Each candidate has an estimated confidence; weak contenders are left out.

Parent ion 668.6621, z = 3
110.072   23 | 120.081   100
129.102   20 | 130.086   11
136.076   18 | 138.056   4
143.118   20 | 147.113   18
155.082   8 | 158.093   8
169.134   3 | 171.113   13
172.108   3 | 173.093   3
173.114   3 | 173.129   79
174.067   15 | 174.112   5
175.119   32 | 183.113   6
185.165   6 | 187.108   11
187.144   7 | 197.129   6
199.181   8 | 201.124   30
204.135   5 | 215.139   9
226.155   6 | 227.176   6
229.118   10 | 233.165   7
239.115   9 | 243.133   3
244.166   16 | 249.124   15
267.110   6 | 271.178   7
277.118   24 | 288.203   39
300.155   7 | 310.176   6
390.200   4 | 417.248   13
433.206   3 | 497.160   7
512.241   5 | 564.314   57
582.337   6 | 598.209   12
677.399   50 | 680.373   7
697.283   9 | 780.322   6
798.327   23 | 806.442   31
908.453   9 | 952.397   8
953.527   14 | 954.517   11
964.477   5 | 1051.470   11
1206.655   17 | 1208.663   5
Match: SLDDEHTPGVFEIFEIR (confidence 99%)
PTMs: none | Precursor mass error: +0.4 ppm | Precursor neutral mass: 2002.964 Da | Residues whose order the peaks leave open: S1-L2, D3-H6, P8-G9
Peak assignments: {"immonium H": 110.072, "immonium F": 120.081, "int PG": 155.082, "y1-NH3": 158.093, "a2": 173.129, "y1": 175.119, "b2-H2O": 183.113, "b2": 201.124, "int EI-CO": 215.139, "int LD": 229.118, "int HT": 239.115, "int EI": 243.133, "int FE-CO": 249.124, "int EH": 267.110, "y2-NH3": 271.178, "int FE": 277.118, "y2": 288.203, "int FEI": 390.200, "y3": 417.248, "int GVFE": 433.206, "int DDEH": 497.160, "y4": 564.314, "y5": 677.399, "b6": 697.283, "b7-H2O": 780.322, "b7": 798.327, "y6": 806.442, "b9": 952.397, "b10": 1051.470, "y10": 1206.655}

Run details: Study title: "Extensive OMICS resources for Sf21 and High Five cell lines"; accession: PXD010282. Species in the dataset: Spodoptera frugiperda and Trichoplusia ni. Conditions of this sample: strain: Sf21; material: cells; extract: tryptic peptides, high pH reversed-phase prefractionated; method: MaxQuant Andromeda peak list, HCD FTMS. Enzymatic digestion was performed using trypsin. These are deconvoluted peaks, so an ion of higher charge, the precursor included, can appear at its 1+ m/z.